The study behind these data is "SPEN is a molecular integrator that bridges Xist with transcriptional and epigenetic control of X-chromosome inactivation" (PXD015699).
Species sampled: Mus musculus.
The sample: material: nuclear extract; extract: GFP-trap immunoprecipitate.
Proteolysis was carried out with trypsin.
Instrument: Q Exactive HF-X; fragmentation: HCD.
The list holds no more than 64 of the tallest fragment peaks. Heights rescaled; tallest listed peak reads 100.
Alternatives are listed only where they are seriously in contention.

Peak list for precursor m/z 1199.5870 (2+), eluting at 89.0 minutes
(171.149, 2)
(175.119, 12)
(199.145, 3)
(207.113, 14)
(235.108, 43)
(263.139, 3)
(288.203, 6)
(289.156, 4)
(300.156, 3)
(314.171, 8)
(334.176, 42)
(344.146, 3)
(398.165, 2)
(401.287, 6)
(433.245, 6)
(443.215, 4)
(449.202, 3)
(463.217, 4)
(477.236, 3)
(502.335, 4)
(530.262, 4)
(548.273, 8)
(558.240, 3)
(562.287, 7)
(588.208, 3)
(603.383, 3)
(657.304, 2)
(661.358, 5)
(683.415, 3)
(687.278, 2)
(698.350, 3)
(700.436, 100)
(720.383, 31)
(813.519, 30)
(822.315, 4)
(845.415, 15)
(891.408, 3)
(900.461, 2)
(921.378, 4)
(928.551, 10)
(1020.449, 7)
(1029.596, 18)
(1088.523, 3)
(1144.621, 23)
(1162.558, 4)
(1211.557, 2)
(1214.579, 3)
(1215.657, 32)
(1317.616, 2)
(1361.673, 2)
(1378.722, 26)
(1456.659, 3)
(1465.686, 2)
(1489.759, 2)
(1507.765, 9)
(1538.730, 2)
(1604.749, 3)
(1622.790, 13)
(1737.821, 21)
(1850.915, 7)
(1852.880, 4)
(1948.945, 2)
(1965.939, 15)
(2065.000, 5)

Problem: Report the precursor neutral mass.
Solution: 2397.159 Da; that is (m/z − 1.00728) times 2.

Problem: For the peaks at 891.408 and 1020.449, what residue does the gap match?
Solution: Here the gap is 129.041, a match for glutamate (E) with its residue mass of 129.043.

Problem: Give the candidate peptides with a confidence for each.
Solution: AYVVDLDDEYADTDIPTTLIR, 99%

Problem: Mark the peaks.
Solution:
- 171.149: int. VV-CO
- 175.119: y1
- 199.145: int. VV
- 207.113: a2
- 235.108: b2
- 263.139: int. YV
- 288.203: y2
- 300.156: int. PTT
- 314.171: int. VVD
- 334.176: b3
- 344.146: int. DLD
- 401.287: y3
- 433.245: b4
- 443.215: int. VDLD
- 477.236: int. YVVD
- 502.335: y4
- 530.262: b5-H2O
- 548.273: b5
- 603.383: y5
- 661.358: b6
- 683.415: y6-NH3
- 700.436: y6
- 813.519: y7
- 891.408: b8
- 928.551: y8
- 1020.449: b9
- 1029.596: y9
- 1144.621: y10
- 1215.657: y11
- 1378.722: y12
- 1489.759: y13-H2O
- 1507.765: y13
- 1622.790: y14
- 1737.821: y15
- 1850.915: y16
- 1965.939: y17
- 2065.000: y18

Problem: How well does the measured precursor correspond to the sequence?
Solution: That is an error of +0.3 ppm, since the calculated m/z is 1199.5867.